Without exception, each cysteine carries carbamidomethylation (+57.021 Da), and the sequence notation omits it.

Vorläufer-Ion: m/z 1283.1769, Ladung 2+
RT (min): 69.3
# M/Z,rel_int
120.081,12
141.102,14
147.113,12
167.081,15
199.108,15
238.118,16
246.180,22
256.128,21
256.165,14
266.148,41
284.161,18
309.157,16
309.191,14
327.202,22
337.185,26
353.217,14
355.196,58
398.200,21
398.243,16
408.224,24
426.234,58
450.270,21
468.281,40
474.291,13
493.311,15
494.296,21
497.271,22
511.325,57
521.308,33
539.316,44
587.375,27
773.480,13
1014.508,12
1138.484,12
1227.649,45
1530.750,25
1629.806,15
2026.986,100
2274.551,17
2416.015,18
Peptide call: APSVALPTAQVSTDSGYFSVLLDVK - confident, 99%
PTMs: none | Mass error: +0.7 ppm | Explained intensity: 68% | Bonds covered: 11 of 24 | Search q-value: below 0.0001 | Organism: Mus musculus | Order not shown by the fragments: A1-S3, P7-V11, S12-D14, S15-F18, S19-V20, L22-D23
Fragment annotation: 120.081 [immonium F] | 141.102 [a2] | 147.113 [y1] | 199.108 [int. PT] | 238.118 [b3-H2O] | 246.180 [y2] | 256.128 [b3] | 266.148 [int. PSV-H2O] | 284.161 [int. PSV] | 327.202 [a4] | 337.185 [b4-H2O] | 355.196 [b4] | 398.200 [int. PTAQ] | 408.224 [b5-H2O] | 426.234 [b5] | 468.281 [int. PSVAL] | 474.291 [y4] | 497.271 [int. PTAQV] | 511.325 [a6] | 521.308 [b6-H2O] | 539.316 [b6] | 587.375 [y5] | 773.480 [y7] | 1227.649 [y11] | 1530.750 [y14]

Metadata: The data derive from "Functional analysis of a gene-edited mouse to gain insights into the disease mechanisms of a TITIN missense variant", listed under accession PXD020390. The sample was sourced from Mus musculus. Conditions of this sample: material: heart. Protease: trypsin. Instrument for these spectra: Q Exactive.